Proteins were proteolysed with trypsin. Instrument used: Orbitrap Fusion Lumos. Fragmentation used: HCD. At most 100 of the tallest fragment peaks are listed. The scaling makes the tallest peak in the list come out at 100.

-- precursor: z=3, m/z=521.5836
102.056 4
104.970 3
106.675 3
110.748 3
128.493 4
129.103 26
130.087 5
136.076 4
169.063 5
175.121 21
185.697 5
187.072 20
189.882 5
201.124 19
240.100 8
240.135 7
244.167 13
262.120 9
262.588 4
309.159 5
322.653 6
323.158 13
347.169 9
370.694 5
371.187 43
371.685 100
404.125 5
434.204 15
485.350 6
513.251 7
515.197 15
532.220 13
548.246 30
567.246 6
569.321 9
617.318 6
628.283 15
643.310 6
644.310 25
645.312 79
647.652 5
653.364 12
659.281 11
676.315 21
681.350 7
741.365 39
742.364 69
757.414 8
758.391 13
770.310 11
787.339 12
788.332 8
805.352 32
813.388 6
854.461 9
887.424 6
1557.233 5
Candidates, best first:
1) KC(+57.02)ENIIEQNSGDR (0.99)
Modified residues: carbamidomethylation on C2 | Mass error: +8.6 ppm | Intensity explained: 48% | Cleavages seen: 8 of 12 | Observed mass: 1561.729 Da | Order not fixed by the main ion series: K1-N4, G11-D12
Marked peaks: {"102.056": "Imm-E", "175.121": "y1", "323.158": "b5^2+", "347.169": "y3", "370.694": "b6-H2O^2+", "371.187": "b6-NH3^2+", "404.125": "internal C(+57.02)EN", "434.204": "y4", "515.197": "b4-NH3", "532.220": "b4", "548.246": "y5", "628.283": "b5-NH3", "645.312": "b5", "659.281": "y6-NH3", "676.315": "y6", "741.365": "b6-NH3", "758.391": "b6", "787.339": "y7-H2O", "788.332": "y7-NH3", "805.352": "y7", "887.424": "b7"}